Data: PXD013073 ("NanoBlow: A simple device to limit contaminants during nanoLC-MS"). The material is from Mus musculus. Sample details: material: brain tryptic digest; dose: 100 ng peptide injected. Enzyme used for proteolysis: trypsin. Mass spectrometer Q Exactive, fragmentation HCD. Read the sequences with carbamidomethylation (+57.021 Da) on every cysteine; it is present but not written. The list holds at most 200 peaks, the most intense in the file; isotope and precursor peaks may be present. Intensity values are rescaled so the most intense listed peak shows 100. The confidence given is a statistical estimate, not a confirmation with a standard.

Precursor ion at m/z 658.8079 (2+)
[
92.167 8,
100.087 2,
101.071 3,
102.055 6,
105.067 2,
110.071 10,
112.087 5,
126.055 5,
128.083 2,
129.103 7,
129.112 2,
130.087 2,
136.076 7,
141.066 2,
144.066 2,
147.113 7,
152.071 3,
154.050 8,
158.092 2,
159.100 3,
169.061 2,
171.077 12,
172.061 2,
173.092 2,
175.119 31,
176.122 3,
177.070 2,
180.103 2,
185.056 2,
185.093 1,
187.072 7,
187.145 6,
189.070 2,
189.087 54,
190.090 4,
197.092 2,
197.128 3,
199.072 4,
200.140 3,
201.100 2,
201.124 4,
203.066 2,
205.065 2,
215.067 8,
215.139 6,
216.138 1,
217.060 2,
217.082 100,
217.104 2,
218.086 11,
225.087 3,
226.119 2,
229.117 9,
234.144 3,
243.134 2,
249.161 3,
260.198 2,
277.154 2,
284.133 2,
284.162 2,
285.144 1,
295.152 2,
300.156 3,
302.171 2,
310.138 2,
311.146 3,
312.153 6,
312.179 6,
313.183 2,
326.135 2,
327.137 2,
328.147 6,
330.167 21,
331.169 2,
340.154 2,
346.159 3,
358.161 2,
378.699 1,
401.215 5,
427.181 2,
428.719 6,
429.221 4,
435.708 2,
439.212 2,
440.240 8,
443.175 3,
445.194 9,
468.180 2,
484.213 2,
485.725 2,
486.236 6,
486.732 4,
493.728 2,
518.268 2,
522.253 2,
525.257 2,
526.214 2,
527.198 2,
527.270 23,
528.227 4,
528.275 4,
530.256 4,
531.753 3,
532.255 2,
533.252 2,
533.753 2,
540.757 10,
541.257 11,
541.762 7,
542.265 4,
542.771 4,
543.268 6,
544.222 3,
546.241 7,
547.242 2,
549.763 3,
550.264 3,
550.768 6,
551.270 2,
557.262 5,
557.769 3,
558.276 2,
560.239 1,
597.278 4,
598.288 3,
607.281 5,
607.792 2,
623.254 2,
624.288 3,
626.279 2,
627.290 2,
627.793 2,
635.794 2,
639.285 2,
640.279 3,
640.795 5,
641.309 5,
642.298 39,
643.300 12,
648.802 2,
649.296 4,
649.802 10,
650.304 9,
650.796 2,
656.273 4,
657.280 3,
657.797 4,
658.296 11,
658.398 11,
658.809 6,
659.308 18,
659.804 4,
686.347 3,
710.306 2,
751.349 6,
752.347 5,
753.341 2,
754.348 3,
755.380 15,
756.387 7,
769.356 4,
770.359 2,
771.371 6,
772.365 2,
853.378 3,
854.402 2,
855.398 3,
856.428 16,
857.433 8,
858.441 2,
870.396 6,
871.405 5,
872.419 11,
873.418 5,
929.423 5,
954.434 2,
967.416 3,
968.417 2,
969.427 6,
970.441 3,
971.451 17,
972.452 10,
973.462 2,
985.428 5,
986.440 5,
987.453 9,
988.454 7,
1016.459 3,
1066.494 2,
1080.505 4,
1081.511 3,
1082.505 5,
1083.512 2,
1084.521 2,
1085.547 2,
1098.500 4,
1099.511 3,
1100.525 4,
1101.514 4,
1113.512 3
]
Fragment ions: none
Potential peptides: no peptide assigned
Precursor neutral mass: 1315.601 Da